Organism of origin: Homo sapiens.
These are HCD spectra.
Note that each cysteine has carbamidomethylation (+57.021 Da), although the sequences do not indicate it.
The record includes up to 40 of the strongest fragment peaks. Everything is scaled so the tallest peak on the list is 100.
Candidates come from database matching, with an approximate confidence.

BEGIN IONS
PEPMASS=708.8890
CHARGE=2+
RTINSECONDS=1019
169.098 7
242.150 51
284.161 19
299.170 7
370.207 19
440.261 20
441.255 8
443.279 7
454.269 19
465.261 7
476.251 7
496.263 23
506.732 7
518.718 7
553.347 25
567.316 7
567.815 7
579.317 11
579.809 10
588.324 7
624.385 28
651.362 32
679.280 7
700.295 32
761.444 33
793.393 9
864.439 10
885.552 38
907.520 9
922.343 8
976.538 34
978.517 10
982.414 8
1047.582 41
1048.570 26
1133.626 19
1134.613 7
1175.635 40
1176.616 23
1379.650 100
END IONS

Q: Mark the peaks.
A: 284.161 [y3 +PAP]; 440.261 [y4 +R]; 553.347 [y5 +L]; 624.385 [y6 +A]; 761.444 [y7 +H]; 976.538 [y9 +SQ]; 1047.582 [y10 +A]; 1175.635 [y11 +Q]; 588.324 [y11++]; 242.150 [b2 +[+42.0106]-AK]; 370.207 [b3 +Q]; 793.393 [b7]; 864.439 [b8 +A]; 1133.626 [b10 +LR]; 567.316 [b10++]; 651.362 [b12++ +PA]; 169.098 [y2-H2O]; 579.317 [y11-H2O++]; 579.809 [y11-NH3++]; 567.815 [b10++ M+1]

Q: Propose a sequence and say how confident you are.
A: {"[+42.0106]-AKQASQHALRPAP": "confident"}